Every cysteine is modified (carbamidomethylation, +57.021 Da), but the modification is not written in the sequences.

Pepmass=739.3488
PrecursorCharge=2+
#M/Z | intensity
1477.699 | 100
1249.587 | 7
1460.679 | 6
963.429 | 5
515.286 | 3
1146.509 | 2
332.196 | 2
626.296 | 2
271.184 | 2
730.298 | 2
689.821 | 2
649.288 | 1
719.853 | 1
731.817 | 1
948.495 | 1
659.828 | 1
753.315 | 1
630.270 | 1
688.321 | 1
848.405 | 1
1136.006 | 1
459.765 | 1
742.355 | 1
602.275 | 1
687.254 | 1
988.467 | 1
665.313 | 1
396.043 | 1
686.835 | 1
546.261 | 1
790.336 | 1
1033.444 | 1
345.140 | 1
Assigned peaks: 1477.699 = parent, 1249.587 = y11, 963.429 = y8, 515.286 = b5, 1146.509 = b10, 332.196 = y3, 848.405 = y7, 546.261 = y9++, 790.336 = b7, 1033.444 = b9
Matches:
- DITGKDCQDIANK (90%)
Modified residues: only the fixed ones
Precursor mass error: -3.3 ppm
Bonds covered: 7 of 12
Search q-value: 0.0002
Species: Homo sapiens
Observed mass: 1476.683 Da

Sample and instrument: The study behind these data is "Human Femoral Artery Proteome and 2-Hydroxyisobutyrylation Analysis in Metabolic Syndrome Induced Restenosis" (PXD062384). Organism(s): Homo sapiens. Digestion of the proteins employed trypsin. Acquisition was done on timsTOF Pro. Fragment peaks have been charge-reduced to 1+ wherever their charge could be determined.